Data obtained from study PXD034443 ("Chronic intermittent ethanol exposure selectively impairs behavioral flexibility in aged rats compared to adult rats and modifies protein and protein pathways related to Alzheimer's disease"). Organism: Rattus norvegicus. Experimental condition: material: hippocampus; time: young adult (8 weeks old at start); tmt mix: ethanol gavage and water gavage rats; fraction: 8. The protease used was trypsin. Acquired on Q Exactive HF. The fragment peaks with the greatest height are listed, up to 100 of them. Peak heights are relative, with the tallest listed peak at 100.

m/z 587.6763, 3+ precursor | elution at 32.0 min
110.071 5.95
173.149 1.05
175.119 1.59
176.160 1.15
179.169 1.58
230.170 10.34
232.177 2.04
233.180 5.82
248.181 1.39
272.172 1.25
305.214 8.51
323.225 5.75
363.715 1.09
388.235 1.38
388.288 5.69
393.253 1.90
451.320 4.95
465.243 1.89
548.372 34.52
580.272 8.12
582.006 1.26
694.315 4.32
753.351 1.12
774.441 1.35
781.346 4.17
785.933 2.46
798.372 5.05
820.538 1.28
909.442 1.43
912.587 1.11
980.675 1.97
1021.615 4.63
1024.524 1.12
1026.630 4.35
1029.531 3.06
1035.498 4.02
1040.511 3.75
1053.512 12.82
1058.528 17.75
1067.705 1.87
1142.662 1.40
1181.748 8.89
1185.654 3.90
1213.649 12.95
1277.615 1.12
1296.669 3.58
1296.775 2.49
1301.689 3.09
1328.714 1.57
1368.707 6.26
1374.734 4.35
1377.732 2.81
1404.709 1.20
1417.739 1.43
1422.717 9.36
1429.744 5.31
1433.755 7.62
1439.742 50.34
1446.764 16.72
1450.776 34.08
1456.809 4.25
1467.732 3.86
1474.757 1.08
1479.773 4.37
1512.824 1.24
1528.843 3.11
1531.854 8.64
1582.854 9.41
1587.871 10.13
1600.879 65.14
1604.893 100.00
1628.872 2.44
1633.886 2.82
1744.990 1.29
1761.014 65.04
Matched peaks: 451.320 (y1 +K(+304.21)) | 548.372 (y2 +P) | 980.675 (y3 +K(+304.21)) | 1067.705 (y4 +S) | 1181.748 (y5 +N) | 1296.775 (y6 +N(+0.98)) | 465.243 (b1 +(+304.21)-C(+57.02)) | 580.272 (b2 +N(+0.98)) | 694.315 (b3 +N) | 781.346 (b4 +S) | 1213.649 (b5 +K(+304.21)) | 753.351 (a4) | 1185.654 (a5) | 582.006 (precursor-NH3³⁺) | 1761.014 (precursor) | 305.214 (cleaved tag)
Peptide: (+304.21)-C(+57.02)N(+0.98)NSK(+304.21)PK(+304.21)
ID confidence: 0.90
Mods: a TMTpro tag on the N-terminus, carbamidomethylation on C1, deamidation on N2, a TMTpro tag on K5 and a TMTpro tag on K7; Theoretical neutral mass: 1760.0072 Da; Precursor mass error: -0.1 ppm; Precursor neutral mass: 1760.007 Da; Order not fixed by the main ion series: none